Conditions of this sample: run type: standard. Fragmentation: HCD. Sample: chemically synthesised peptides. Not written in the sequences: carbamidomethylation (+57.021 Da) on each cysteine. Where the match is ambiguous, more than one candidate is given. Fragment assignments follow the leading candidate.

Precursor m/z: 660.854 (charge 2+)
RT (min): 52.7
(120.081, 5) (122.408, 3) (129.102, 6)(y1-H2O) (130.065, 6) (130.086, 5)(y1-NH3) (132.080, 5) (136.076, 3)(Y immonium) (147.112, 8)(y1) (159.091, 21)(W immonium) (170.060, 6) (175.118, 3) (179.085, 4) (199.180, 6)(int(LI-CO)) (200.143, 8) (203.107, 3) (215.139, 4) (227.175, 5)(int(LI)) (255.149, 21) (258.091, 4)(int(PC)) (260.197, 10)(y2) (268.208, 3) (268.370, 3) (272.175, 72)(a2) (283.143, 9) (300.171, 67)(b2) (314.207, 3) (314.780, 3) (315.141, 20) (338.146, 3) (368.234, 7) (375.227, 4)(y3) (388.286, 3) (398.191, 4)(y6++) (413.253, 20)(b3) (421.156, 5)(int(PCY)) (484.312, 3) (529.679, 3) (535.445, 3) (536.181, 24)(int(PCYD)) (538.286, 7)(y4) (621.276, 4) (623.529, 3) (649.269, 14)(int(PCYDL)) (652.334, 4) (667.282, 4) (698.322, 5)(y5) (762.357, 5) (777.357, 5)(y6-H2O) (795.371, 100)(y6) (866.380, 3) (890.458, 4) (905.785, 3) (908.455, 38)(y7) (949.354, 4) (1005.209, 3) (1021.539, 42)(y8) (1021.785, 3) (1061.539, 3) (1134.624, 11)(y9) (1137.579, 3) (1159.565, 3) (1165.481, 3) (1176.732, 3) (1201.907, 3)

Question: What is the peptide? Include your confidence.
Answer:
* WLILPCYDLK - 0.99

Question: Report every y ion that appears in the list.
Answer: y1, y2, y3, y4, y5, y6, y7, y8 and y9.